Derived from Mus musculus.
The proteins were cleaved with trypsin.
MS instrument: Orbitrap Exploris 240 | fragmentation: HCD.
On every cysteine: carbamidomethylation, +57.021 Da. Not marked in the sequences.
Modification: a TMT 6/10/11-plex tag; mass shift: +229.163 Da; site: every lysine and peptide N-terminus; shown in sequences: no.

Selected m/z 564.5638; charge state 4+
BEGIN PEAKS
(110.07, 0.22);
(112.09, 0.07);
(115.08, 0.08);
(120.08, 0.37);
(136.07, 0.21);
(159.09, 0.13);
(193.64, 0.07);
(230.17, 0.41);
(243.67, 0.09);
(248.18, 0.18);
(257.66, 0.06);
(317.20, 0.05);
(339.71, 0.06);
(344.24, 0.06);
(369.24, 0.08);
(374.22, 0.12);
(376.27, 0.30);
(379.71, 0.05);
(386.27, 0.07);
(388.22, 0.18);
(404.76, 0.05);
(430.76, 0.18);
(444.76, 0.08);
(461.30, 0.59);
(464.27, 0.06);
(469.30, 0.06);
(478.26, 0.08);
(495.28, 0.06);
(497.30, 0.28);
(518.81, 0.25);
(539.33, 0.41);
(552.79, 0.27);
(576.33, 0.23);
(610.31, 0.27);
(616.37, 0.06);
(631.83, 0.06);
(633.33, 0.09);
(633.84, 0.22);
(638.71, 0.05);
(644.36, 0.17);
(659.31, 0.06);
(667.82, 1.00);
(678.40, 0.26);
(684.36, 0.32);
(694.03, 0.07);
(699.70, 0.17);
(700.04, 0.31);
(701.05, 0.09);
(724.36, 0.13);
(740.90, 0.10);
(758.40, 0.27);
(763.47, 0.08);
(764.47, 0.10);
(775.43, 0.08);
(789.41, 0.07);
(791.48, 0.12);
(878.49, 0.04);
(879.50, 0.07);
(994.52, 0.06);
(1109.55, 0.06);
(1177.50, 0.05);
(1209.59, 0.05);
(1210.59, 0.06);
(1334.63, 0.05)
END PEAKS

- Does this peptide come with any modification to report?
  Negative.

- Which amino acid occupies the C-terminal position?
  K = lysine.

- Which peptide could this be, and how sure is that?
  1) RQFNLTDDDLLRYK (0.99)

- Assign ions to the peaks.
  * 112.09 = R-NH3 immonium
* 120.08 = F immonium
* 136.07 = Y immonium
* 193.64 = b1++
* 230.17 = cleaved tag
* 257.66 = b2++
* 339.71 = y3-NH3++
* 376.27 = y1
* 379.71 = b4-NH3++
* 386.27 = b1
* 388.22 = b4++
* 404.76 = y4++
* 444.76 = b5++
* 461.30 = y5++
* 495.28 = b6++
* 497.30 = b2-NH3
* 518.81 = y6++
* 539.33 = y2
* 552.79 = b7++
* 576.33 = y7++
* 610.31 = b8++
* 633.84 = y8++
* 644.36 = b3-NH3
* 659.31 = b9-NH3++
* 667.82 = b9++
* 678.40 = y3-NH3
* 684.36 = y9++
* 724.36 = b10++
* 740.90 = y10++
* 758.40 = b4-NH3
* 775.43 = b4
* 789.41 = y11-NH3++
* 791.48 = y4-NH3
* 1334.63 = b9